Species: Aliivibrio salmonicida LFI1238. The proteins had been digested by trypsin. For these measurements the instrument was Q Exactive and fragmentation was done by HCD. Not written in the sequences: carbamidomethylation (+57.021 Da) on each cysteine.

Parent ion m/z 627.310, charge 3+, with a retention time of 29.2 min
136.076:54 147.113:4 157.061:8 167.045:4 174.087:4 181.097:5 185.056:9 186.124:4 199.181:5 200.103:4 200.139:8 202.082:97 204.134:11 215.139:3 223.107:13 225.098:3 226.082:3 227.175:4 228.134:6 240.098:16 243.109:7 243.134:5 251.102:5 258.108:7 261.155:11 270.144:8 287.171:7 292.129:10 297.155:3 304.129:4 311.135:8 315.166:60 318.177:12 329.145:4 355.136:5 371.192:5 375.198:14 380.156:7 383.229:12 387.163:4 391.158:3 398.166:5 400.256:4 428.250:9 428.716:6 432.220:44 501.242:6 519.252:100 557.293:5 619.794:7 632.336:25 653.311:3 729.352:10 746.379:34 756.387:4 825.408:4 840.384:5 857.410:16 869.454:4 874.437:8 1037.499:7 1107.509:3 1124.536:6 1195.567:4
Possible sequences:
#1 SNLIEQASYQNLSGGGGGK - 99%
Share of listed intensity explained: 89%
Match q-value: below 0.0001
From protein: Exported protein (VSAL_I2192, B6EIK7)
Organism: Aliivibrio salmonicida
Ions assigned: imm. Y 136.076 | y1 147.113 | a2 174.087 | b2-NH3 185.056 | y2-H2O 186.124 | int. LI-CO 199.181 | int. QA 200.103 | int. NL-CO 200.139 | b2 202.082 | y2 204.134 | int. IE-CO 215.139 | int. SY-CO 223.107 | int. LI 227.175 | int. NL 228.134 | int. EQ-H2O 240.098 | int. QN 243.109 | int. IE 243.134 | int. SY 251.102 | int. EQ 258.108 | y3 261.155 | a3 287.171 | int. YQ 292.129 | b3-H2O 297.155 | int. EQA-H2O 311.135 | b3 315.166 | y4 318.177 | int. EQA 329.145 | int. IEQ 371.192 | y5 375.198 | a4 400.256 | b4 428.250 | y10-H2O++ 428.716 | y6 432.220 | y7-H2O 501.242 | y7 519.252 | b5 557.293 | y8 632.336 | y14-H2O++ 653.311 | y9-NH3 729.352 | y9 746.379 | b7 756.387 | b8-H2O 825.408 | y10-NH3 857.410 | y10 874.437 | y11 1037.499 | y12-NH3 1107.509 | y12 1124.536 | y13 1195.567